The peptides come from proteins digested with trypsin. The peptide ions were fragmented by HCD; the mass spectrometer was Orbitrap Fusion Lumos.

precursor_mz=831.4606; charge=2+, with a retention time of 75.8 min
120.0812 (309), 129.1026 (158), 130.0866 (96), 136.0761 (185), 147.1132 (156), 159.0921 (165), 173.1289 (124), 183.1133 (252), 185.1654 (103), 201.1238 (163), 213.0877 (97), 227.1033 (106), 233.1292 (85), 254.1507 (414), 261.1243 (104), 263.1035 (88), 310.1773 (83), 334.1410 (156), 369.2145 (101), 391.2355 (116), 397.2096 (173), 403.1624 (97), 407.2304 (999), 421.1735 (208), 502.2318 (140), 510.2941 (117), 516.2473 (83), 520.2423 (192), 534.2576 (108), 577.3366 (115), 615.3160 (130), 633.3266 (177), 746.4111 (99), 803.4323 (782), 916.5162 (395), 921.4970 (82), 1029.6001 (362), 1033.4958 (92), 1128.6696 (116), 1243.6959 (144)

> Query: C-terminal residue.
Lysine, K.

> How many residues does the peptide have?
15 residues.

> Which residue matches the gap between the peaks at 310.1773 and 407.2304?
Spacing 97.0531 -> proline (P), residue mass 97.0528.

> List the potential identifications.
ISAFDVILPEGIPYK - confident

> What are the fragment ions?
147.11: y1; 310.18: y2; 407.23: y3; 577.34: y5; 803.43: y7; 916.52: y8; 1029.60: y9; 1128.67: y10; 1243.70: y11; 201.12: b2; 534.26: b5; 633.33: b6; 746.41: b7; 129.10: y1-H2O; 130.09: y1-NH3; 183.11: b2-H2O; 254.15: b3-H2O; 516.25: b5-H2O; 615.32: b6-H2O; 173.13: a2; 227.10: internal PE; 233.13: internal PY-CO; 261.12: internal PY; 263.10: internal FD; 334.14: internal AFD; 397.21: internal LPEG; 421.17: internal SAFD; 120.08: immonium F; 136.08: immonium Y

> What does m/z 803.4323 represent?
m/z 803.4323 corresponds to y7, i.e. the last 7 residues (PEGIPYK), charge 1+.